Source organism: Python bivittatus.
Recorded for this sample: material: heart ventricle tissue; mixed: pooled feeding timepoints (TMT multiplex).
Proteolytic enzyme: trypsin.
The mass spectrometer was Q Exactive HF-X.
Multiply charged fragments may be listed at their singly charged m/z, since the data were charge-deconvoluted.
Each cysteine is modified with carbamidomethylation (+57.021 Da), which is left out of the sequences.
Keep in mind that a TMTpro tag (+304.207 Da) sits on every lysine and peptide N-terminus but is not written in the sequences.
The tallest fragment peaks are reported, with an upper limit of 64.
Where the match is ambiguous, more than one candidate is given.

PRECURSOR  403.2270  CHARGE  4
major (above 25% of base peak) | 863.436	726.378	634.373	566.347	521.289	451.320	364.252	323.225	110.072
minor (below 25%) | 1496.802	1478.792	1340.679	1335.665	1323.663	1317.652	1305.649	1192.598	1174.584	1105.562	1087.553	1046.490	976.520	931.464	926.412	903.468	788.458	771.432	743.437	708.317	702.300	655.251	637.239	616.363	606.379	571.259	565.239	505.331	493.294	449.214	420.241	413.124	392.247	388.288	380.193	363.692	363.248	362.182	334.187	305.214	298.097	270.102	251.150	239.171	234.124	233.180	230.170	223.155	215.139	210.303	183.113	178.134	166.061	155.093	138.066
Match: LSELHCDK 99%
Modified residues: only the fixed ones
Elemental formula: C57[13C]14H118N14[15N]4O21S
Theoretical neutral mass: 1608.8791 Da
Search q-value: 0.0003
Measured neutral mass: 1608.879 Da
Residues the ladder does not order: none
Marked peaks:
451.320 → y1
566.347 → y2
726.378 → y3
363.692 → y3++
863.436 → y4
976.520 → y5
1105.562 → y6
1192.598 → y7
505.331 → b2
634.373 → b3
1087.553 → y6-H2O
1174.584 → y7-H2O
616.363 → b3-H2O
606.379 → a3
223.155 → LH-CO internal
251.150 → LH internal
270.102 → HC-CO internal
298.097 → HC internal
362.182 → ELH-H2O internal
380.193 → ELH internal
413.124 → HCD internal
110.072 → immonium H
305.214 → cleaved tag